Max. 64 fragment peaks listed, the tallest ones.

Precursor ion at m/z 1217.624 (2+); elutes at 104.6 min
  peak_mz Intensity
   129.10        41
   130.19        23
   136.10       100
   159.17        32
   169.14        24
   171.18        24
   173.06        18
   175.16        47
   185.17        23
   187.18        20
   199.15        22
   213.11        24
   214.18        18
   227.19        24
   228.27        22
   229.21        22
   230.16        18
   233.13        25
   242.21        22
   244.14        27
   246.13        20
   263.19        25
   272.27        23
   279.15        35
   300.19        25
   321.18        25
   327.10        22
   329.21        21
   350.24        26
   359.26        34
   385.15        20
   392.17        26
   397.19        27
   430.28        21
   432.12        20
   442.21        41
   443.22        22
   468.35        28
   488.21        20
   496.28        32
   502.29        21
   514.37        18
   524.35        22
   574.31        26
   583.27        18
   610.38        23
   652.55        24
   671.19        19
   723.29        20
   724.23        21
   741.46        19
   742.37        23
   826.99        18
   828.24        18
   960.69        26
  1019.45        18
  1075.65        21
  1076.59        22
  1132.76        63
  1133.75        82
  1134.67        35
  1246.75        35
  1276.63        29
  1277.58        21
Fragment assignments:
y1 +R	175.16
y3 +AI	359.26
y4 +H	496.28
y10	1132.76
b2 +YD	279.15
b3 +Y	442.21
b6 +LDA	741.46
b6-H2O	723.29
Proposed peptides:
1) YDYLDAYVADLPNVVNLHAIR | 0.90
Theoretical neutral mass: 2433.2329 Da | Explained intensity: 17% | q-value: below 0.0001 | From protein: Phosphoglucomutase, alpha-D-glucose phosphate-specific (pgm, A0QUA6) | Species: Mycolicibacterium smegmatis | Observed mass: 2433.233 Da

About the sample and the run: The specimen is from Mycolicibacterium smegmatis. Sample details: material: whole cells; medium: Middlebrook 7H9; time: mid-exponential phase (OD600 0.8); genotype: wild type. Protease used: trypsin. Instrument for these spectra: Orbitrap Fusion. Fragment tolerance: 0.5 m/z.